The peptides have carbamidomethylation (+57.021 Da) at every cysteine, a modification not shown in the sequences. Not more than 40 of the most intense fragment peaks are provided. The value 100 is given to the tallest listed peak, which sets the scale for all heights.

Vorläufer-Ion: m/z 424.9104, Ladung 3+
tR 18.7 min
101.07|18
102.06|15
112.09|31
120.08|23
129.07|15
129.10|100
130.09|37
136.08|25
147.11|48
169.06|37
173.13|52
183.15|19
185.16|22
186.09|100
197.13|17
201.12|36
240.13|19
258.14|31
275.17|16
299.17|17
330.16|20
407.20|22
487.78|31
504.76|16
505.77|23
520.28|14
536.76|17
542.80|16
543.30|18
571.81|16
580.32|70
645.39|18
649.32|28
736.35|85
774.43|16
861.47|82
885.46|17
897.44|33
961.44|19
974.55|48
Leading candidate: IGQLSEKEIQK
Est. probability: 99%
Other possibilities: n/a
Mods: none | Monoisotopic mass: 1271.7085 Da | Precursor error: +0.7 ppm | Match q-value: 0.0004 | Source protein: Nexilin (NEXN, Q0ZGT2) | Organism: Homo sapiens | Observed mass: 1271.709 Da | Order not fixed by the main ion series: G2-Q3, K7-E8
What each peak is:
101.07  imm Q
102.06  imm E
129.10  y1-H2O
130.09  y1-NH3
147.11  y1
258.14  y2-NH3
275.17  y2
299.17  b3
330.16  internal LSE
487.78  y8^2
542.80  y9-H2O^2
543.30  y9-NH3^2
571.81  y10-NH3^2
580.32  y10^2
645.39  y5
774.43  y6
861.47  y7
885.46  b8
974.55  y8

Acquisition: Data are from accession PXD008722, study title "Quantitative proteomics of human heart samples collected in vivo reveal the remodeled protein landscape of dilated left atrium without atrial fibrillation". The sample was taken from Homo sapiens. Conditions of this sample: material: right atrium biopsy; clinical group: mitral valve regurgitation; fraction: 11. Proteolysis was carried out with trypsin. Spectra were acquired by HCD fragmentation; the instrument was Q Exactive.